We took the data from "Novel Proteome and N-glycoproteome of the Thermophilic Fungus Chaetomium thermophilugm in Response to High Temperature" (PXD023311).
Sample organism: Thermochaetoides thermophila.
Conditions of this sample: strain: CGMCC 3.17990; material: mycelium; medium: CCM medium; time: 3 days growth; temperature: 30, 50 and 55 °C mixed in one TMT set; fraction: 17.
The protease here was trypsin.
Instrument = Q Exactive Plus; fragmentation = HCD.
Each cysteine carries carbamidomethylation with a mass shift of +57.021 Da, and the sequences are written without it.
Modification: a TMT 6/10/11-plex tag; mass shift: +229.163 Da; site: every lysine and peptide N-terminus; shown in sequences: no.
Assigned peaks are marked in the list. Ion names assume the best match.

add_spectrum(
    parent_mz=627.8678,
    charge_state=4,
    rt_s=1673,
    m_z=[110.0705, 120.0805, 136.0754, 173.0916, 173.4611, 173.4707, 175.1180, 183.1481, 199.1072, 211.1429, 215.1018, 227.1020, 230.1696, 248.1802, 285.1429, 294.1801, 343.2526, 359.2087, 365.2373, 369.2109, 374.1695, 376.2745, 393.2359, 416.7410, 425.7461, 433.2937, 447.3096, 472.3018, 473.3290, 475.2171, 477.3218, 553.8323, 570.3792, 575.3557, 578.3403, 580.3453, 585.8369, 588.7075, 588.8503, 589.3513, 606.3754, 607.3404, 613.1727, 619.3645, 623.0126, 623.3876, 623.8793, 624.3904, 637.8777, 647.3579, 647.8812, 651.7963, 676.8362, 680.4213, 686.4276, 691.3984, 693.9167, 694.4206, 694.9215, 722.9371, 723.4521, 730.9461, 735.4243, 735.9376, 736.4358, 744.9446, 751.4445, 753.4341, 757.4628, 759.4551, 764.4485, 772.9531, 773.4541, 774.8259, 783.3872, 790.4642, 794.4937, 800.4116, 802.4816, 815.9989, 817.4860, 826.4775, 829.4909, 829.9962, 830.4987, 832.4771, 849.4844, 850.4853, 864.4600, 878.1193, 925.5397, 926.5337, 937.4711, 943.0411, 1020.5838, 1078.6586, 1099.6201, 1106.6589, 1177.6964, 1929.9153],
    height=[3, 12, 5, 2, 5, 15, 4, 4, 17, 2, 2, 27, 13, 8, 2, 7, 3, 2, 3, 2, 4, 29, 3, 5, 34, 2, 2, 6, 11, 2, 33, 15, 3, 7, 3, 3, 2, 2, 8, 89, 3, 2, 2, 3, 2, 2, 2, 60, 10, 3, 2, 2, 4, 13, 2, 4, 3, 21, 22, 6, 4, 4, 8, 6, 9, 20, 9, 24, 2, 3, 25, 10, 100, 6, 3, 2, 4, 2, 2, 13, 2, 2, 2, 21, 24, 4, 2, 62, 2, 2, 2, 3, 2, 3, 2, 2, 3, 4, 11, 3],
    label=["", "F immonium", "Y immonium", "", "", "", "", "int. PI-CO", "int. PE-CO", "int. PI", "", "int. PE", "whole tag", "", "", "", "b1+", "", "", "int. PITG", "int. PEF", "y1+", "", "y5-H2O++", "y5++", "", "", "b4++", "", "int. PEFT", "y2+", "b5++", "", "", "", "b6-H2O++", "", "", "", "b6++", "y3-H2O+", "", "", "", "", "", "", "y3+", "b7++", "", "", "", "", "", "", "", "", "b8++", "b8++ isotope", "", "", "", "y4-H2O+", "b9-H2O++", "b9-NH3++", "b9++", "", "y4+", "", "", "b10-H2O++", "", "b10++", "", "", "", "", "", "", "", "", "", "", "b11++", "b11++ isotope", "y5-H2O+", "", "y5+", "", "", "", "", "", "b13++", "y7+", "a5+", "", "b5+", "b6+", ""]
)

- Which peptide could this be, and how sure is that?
  LNKEYAPITGLPEFTK (probable)

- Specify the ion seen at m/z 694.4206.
  m/z 694.4206 represents b8++, namely the first 8 residues (LNKEYAPI), charge 2+.

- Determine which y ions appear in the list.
  y1, y2, y3, y4, y5 and y7.